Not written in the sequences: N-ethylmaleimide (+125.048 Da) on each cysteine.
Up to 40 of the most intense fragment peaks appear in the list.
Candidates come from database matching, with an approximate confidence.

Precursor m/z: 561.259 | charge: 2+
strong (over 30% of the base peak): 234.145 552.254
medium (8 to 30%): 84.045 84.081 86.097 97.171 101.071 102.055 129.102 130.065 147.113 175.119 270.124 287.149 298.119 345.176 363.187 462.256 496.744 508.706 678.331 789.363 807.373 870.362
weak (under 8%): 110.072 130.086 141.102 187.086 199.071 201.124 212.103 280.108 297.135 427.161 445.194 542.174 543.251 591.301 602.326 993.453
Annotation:
84.05  imm(E-H2O)
84.08  imm(K-NH3)
101.07  a1+
102.06  imm(E)
129.10  y1-H2O+
130.09  y1-NH3+
147.11  y1+
234.15  y2+
287.15  a2+
297.14  b2-H2O+
298.12  b2-NH3+
345.18  y3-H2O+
363.19  y3+
427.16  b3-NH3+
445.19  int(ESEV)
462.26  y4+
552.25  p-H2O++
591.30  y5+
678.33  y6+
789.36  y7-H2O+
807.37  y7+
870.36  b7-H2O+
993.45  y8+
Candidate sequences:
1. QWESEVESK - 99%
Modifications: none
Elemental formula: C48H72N12O19
Calculated mass: 1120.5037 Da
Bonds covered: 8 of 8
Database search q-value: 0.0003
Observed mass: 1120.503 Da
Order taken from the database: none

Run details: The sample comes from Drosophila melanogaster. Experimental condition: strain: S2R+; material: cells; genotype: control knockdown (lacZ dsRNA). Digestion protease: trypsin. MS instrument: Q Exactive Plus | fragmentation: HCD.